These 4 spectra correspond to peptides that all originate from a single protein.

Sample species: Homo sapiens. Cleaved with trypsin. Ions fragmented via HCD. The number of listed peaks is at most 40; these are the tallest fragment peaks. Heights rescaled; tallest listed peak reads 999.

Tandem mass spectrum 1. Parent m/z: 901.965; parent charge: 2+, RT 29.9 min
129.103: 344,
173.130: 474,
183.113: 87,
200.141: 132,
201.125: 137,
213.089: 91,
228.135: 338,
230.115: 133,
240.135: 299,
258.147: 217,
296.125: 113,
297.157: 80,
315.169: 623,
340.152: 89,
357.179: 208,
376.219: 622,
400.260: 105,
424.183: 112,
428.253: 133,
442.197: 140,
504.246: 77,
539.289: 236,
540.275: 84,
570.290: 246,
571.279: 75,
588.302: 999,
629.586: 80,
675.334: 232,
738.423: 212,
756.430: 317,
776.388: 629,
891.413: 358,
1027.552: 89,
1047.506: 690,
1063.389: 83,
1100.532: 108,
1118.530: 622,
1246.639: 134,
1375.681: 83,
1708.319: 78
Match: SLNLEKAGVDTSPDTQK, very high
Annotation: 376.219 y3, 588.302 y5, 675.334 y6, 776.388 y7, 891.413 y8, 1047.506 y10, 1118.530 y11, 1246.639 y12, 1375.681 y13, 201.125 b2, 315.169 b3, 428.253 b4, 756.430 b7, 1027.552 b10, 129.103 y1-H2O, 258.147 y2-NH3, 570.290 y5-H2O, 571.279 y5-NH3, 1100.532 y11-H2O, 183.113 b2-H2O, 297.157 b3-H2O, 539.289 b5-H2O, 540.275 b5-NH3, 738.423 b7-H2O, 173.130 a2, 400.260 a4, 200.141 int. KA, 213.089 int. PD, 228.135 int. LN, 230.115 int. TQ, 357.179 int. NLE, 442.197 int. PDTQ

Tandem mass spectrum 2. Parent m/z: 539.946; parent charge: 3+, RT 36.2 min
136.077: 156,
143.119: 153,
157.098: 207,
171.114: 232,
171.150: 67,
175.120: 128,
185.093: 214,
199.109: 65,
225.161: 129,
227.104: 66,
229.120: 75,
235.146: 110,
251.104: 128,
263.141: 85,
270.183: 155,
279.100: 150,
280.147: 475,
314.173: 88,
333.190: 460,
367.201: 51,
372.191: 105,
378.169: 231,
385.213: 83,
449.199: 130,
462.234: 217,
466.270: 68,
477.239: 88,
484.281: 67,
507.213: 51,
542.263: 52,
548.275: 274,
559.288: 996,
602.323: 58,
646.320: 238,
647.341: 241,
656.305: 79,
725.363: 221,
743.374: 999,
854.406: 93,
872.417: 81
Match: VAVVDYVEPSPQ(deam)GTR, very high
Annotation: 175.120 y1, 333.190 y3, 462.234 y4, 559.288 y5, 280.147 y5++, 646.320 y6, 743.374 y7, 372.191 y7++, 872.417 y8, 171.114 b2, 270.183 b3, 484.281 b5, 647.341 b6, 542.263 y5-NH3, 725.363 y7-H2O, 854.406 y8-H2O, 477.239 y9-H2O++, 466.270 b5-H2O, 143.119 a2, 157.098 int. PS-CO, 185.093 int. PS, 199.109 int. EP-CO, 227.104 int. EP, 229.120 int. VE, 235.146 int. YV-CO, 251.104 int. DY-CO, 263.141 int. YV, 279.100 int. DY, 314.173 int. VVD, 378.169 int. VDY, 385.213 int. AVVD, 507.213 int. DYVE, 136.077 imm. Y

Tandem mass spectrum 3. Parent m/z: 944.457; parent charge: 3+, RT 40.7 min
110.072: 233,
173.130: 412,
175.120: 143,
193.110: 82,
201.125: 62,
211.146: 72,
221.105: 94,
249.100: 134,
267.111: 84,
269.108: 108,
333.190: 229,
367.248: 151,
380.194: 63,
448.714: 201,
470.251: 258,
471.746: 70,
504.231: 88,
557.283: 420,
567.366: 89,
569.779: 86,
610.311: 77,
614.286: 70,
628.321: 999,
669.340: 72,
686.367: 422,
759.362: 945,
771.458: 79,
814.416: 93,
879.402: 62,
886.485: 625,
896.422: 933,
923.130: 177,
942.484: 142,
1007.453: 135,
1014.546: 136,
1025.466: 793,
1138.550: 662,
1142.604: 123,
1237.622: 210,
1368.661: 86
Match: SIPLRGFDQQM(ox)SSMVIEHMASHGTR, high; or SIPLRGFDQQMSSM(ox)VIEHMASHGTR, very low
The fragments leave the site open.
Annotation, taking the likeliest candidate: 175.120 y1, 333.190 y3, 470.251 y4, 557.283 y5, 628.321 y6, 759.362 y7, 896.422 y8, 448.714 y8++, 1025.466 y9, 1138.550 y10, 569.779 y10++, 1237.622 y11, 1368.661 y12, 201.125 b2, 567.366 b5, 771.458 b7, 886.485 b8, 1014.546 b9, 1142.604 b10, 610.311 y6-H2O, 879.402 y8-NH3, 1007.453 y9-H2O, 504.231 y9-H2O++, 173.130 a2, 923.130 precursor-CH4SO+++, 211.146 int. IP, 249.100 int. EH-H2O, 267.111 int. EH, 269.108 int. HM, 367.248 int. PLR, 380.194 int. IEH, 686.367 int. PLRGFD, 110.072 imm. H

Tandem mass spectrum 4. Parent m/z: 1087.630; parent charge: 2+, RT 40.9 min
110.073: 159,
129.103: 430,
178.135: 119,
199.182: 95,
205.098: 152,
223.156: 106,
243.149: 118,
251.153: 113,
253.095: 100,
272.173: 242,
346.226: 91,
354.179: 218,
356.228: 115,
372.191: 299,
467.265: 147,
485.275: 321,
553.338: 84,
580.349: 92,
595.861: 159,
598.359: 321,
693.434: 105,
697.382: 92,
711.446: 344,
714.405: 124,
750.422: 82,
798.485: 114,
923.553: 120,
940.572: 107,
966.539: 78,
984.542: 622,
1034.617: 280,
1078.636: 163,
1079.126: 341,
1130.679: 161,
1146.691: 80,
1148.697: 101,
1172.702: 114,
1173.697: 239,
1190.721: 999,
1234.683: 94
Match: GGKEILLSADHIIIATGGRPR, very high
Annotation: 272.173 y2, 714.405 y7, 940.572 y9, 1190.721 y11, 595.861 y11++, 243.149 b3, 372.191 b4, 485.275 b5, 598.359 b6, 711.446 b7, 798.485 b8, 984.542 b10, 1234.683 b12, 697.382 y7-NH3, 923.553 y9-NH3, 1172.702 y11-H2O, 1173.697 y11-NH3, 354.179 b4-H2O, 467.265 b5-H2O, 580.349 b6-H2O, 693.434 b7-H2O, 966.539 b10-H2O, 1078.636 precursor-H2O++, 1079.126 precursor-NH3++, 223.156 int. HI-CO, 251.153 int. HI, 253.095 int. DH, 110.073 imm. H

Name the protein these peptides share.
Thioredoxin reductase 2, mitochondrial (TXNRD2, Q9NNW7).

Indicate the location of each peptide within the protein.
VAVVDYVEPSPQGTR (65-79), GGKEILLSADHIIIATGGRPR (173-193), SIPLRGFDQQMSSMVIEHMASHGTR (250-274), SLNLEKAGVDTSPDTQK (324-340).

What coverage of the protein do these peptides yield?
They cover 78 of 524 residues (15%).